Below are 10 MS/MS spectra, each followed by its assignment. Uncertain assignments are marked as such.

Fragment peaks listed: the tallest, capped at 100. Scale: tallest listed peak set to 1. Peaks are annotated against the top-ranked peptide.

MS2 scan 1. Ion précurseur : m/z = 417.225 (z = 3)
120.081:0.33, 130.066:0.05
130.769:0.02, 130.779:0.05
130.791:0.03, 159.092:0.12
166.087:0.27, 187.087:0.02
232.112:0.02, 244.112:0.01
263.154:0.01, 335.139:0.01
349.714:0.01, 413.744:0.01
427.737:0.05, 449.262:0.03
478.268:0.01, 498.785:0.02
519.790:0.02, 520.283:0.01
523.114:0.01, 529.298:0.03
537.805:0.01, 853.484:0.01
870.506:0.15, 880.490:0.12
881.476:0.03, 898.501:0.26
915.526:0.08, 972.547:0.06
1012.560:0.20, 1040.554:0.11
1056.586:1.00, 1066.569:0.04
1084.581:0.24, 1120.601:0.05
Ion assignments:
mz,ion
120.081,imm F
159.092,imm W
166.087,y1
870.506,a7
880.490,b7-18
881.476,b7-17
898.501,b7
1056.586,a8
1066.569,b8-18
1084.581,b8
Best candidate: WQRRVATWF 0.70

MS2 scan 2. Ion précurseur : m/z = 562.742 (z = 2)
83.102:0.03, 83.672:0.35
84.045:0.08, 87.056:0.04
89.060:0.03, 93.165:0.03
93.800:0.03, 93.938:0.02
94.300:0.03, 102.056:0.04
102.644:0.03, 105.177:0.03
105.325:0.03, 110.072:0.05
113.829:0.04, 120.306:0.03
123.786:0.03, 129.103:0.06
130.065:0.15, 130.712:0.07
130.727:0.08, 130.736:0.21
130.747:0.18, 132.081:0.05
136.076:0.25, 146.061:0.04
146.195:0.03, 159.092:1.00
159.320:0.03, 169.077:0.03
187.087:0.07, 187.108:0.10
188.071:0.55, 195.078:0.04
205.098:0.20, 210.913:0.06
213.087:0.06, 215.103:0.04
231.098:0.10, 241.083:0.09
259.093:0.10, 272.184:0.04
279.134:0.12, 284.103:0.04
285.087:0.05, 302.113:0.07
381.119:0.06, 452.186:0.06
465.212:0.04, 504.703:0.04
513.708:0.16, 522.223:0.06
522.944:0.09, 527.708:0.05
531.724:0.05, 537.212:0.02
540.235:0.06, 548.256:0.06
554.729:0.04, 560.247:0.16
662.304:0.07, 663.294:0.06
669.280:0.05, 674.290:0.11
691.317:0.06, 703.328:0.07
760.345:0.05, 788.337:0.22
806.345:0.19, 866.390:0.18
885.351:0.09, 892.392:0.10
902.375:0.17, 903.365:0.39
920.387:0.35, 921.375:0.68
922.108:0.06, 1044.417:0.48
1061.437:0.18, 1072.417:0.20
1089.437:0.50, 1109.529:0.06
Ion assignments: -
Best candidate: no confident match

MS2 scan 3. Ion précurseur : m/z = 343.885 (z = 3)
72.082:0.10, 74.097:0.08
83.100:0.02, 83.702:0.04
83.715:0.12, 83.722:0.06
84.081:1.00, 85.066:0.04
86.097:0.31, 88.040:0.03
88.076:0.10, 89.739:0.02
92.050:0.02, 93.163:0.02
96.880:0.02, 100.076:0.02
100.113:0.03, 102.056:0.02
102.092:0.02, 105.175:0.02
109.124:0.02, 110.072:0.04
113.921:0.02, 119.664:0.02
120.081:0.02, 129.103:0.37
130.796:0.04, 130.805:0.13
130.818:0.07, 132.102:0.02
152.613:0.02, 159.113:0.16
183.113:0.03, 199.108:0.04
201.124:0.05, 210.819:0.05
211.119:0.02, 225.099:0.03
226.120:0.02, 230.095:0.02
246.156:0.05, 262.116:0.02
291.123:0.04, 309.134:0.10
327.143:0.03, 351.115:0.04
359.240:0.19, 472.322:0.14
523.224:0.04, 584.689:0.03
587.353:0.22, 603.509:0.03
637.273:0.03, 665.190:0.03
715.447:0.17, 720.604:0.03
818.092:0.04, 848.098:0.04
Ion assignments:
mz,ion
72.082,imm V
84.081,imm K-17
86.097,imm L/I
88.040,imm D
132.102,y1
199.108,b2-17
359.240,y3
472.322,y4
587.353,y5
715.447,y6
Best candidate: KSVKDLARL 0.98
Theoretical neutral mass: 1028.6342 Da
Order taken from the database: K1-V3, A7-R8

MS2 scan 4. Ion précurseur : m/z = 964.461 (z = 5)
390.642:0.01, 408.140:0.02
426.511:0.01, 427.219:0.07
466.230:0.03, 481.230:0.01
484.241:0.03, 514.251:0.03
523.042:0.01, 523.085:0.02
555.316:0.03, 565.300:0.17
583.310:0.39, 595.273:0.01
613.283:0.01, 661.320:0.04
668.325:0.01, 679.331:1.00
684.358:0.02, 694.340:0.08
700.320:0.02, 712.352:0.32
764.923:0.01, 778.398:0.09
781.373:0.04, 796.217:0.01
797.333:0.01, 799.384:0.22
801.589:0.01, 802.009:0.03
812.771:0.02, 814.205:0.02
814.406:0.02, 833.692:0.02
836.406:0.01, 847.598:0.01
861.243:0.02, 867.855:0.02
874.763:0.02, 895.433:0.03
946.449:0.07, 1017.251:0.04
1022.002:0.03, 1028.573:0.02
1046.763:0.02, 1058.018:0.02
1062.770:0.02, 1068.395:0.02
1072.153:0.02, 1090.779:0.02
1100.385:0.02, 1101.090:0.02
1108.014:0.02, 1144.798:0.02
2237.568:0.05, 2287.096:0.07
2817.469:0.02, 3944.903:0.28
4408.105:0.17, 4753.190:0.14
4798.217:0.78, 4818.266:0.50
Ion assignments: -
Best candidate: no peptide assigned

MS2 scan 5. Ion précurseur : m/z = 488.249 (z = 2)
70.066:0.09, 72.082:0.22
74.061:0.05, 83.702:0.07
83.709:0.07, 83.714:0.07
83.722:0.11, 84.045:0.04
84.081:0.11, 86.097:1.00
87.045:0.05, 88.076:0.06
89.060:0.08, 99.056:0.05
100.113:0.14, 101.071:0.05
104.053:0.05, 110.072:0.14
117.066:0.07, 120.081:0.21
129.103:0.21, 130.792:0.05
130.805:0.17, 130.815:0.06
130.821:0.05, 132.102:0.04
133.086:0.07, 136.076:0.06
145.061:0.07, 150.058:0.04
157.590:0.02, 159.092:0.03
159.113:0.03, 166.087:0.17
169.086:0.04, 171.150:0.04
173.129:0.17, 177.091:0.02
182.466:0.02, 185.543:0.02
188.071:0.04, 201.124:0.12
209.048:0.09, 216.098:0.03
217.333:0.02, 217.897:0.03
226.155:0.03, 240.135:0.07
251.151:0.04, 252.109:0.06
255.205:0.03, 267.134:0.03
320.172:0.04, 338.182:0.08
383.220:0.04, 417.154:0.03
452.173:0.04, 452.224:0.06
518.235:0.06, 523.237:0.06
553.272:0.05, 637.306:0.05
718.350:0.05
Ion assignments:
mz,ion
74.061,imm T
86.097,imm L/I
110.072,imm H
117.066,a2
120.081,imm F
145.061,b2
166.087,y1
240.135,b3-18
267.134,y2
320.172,int. SLH-18
338.182,int. SLH
452.224,int. SLHN
518.235,y4
718.350,y6
Best candidate: GSLSLHNTF 0.85
Theoretical neutral mass: 974.4821 Da
Order taken from the database: G1-S2, S4-L5, H6-N7

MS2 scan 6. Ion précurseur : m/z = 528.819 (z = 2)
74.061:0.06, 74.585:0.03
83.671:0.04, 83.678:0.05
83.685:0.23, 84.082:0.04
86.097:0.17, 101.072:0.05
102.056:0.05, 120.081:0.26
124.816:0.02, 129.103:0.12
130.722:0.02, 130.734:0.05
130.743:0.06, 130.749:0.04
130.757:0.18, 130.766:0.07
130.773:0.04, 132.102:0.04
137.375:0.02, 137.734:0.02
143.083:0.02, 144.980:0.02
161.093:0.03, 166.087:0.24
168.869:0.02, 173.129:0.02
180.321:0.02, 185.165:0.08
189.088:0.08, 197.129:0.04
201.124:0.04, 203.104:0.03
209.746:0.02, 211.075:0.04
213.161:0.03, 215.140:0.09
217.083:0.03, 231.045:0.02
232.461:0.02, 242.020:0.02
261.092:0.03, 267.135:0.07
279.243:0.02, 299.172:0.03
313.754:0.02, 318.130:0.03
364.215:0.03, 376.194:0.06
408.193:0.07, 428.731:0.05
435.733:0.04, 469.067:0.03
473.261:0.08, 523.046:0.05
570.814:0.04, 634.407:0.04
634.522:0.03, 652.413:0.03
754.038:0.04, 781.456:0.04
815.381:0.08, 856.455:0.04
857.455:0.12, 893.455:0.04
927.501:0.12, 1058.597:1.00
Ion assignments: -
Best candidate: no confident match

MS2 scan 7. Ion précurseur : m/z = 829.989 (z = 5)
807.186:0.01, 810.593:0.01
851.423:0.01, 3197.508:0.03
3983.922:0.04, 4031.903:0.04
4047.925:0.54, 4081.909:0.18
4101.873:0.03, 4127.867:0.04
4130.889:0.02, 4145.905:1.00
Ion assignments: -
Best candidate: none found

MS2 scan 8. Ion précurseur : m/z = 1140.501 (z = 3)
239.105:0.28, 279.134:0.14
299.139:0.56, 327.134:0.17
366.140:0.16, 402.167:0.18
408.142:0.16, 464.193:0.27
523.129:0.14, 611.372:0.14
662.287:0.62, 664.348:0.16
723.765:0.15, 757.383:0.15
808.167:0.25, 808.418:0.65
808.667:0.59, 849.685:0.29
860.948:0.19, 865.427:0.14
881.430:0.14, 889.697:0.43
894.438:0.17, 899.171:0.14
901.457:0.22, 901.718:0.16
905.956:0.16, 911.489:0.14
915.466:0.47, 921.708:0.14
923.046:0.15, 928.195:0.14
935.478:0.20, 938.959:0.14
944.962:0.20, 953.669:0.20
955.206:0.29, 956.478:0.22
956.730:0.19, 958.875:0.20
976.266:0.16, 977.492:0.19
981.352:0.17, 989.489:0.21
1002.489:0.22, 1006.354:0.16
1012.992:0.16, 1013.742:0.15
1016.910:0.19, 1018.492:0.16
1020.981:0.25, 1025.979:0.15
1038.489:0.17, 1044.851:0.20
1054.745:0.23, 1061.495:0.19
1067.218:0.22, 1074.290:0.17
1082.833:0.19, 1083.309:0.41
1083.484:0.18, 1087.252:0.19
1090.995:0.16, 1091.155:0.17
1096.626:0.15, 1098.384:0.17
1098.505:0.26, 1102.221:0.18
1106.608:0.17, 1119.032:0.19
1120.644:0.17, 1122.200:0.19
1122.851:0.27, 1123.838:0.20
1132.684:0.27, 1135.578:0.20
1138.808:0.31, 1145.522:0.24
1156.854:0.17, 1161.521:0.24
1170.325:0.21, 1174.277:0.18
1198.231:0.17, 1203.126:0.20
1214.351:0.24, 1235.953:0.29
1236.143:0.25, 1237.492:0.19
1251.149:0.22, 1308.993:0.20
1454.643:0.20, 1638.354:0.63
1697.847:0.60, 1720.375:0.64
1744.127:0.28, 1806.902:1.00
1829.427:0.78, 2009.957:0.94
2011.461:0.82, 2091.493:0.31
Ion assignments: -
Best candidate: no peptide assigned

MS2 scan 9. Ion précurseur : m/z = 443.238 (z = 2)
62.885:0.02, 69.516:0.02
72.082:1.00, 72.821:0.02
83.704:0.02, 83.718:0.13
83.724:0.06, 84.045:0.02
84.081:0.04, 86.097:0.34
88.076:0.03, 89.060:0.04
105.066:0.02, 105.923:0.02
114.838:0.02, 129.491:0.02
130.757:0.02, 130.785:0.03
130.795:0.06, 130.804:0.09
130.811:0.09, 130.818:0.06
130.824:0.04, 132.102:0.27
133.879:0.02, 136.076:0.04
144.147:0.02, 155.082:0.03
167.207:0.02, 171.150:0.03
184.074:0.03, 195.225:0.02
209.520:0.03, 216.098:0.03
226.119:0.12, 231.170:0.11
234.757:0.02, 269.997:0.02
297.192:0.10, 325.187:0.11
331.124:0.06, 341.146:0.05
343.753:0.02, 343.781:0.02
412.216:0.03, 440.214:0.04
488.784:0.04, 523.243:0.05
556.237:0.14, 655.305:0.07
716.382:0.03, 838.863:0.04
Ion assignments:
mz,ion
72.082,imm V
84.045,imm Q-17
86.097,imm L/I
132.102,y1
155.082,int. PG
216.098,b2
226.119,int. PGA
231.170,y2
325.187,int. PGAV
331.124,b3
341.146,int. QDP
556.237,b6
655.305,b7
Best candidate: SQDPGAVVL 0.80

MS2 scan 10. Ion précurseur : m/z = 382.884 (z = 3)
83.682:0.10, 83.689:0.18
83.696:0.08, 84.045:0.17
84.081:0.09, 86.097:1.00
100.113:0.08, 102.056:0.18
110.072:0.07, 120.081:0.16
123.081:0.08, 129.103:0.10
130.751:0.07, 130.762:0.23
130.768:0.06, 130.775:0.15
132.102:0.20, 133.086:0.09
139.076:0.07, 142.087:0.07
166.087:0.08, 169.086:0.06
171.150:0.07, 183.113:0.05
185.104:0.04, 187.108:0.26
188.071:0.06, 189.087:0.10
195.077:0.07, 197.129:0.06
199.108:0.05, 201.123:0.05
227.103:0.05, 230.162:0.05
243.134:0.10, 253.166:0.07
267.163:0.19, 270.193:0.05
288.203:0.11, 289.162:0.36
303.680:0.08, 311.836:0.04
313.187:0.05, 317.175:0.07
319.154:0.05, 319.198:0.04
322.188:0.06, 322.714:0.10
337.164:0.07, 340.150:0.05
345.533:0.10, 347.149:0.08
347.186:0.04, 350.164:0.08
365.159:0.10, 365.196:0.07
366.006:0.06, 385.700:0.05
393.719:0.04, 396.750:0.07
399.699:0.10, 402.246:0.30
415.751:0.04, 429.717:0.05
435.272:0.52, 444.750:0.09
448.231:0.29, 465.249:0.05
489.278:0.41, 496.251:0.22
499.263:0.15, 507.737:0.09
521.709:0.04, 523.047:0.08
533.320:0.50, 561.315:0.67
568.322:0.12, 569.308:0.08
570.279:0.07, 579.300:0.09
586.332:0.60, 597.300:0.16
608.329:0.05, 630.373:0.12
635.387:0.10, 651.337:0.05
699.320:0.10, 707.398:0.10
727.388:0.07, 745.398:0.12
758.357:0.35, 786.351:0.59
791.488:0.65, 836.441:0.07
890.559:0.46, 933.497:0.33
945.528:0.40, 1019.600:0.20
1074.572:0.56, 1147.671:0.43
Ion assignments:
mz,ion
86.097,imm L/I
120.081,imm F
289.162,y3
402.246,y4
448.231,b4
489.278,y5
533.320,a5
561.315,b5
568.322,y6-18
569.308,y6-17
586.332,y6
727.388,b7-18
745.398,b7
Best candidate: SRFGLPSLGGR 0.98
Theoretical neutral mass: 1145.6305 Da
Order taken from the database: S1-G4, G9-R11

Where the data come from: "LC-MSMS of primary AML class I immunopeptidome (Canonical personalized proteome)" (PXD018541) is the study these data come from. This sample is of Homo sapiens origin. The study sought tumor-specific antigens for an anti-leukemia vaccine by deep profiling of MHC class I-presented peptides from primary acute myeloid leukemia samples of 19 patients. Immunopeptidomes were searched against personalized canonical proteomes derived from each patient's RNA sequencing. One patient sample was expanded as a xenograft tumor in immunodeficient mice. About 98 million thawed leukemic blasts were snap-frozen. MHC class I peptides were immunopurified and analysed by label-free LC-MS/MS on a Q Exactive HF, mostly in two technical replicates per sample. Digestion: none; peptides measured without protease treatment. Analysis was carried out on Q Exactive HF.